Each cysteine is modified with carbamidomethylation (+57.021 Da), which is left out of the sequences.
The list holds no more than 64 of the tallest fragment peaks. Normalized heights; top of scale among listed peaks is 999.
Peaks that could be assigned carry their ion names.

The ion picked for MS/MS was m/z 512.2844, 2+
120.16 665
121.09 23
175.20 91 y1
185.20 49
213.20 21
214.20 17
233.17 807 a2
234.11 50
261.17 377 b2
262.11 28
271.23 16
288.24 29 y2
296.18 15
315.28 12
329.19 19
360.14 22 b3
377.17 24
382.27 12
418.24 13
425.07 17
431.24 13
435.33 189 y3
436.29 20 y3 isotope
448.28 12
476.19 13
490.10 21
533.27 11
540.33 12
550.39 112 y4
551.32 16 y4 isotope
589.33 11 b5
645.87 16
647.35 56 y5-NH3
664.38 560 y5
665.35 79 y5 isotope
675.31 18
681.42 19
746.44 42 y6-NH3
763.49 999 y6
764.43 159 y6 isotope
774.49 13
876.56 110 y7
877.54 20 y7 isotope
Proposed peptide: FLVNDFLR
Match confidence: high
Chemical formula: C49H74N12O12
Monoisotopic mass: 1022.5549 Da
Precursor error: -0.7 ppm
Explained intensity: 77%
Bonds covered: 7 of 7
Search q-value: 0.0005
Neutral mass: 1022.554 Da
Stretches of unproven order: none

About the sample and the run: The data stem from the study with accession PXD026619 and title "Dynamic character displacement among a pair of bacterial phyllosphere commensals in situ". Organisms in this study: Rhizobium sp. Leaf68 and Sphingomonas sp. Leaf257. Protease used: trypsin. Recorded with HCD fragmentation (instrument: Orbitrap Fusion). Fragment m/z values are accurate only to about 0.5.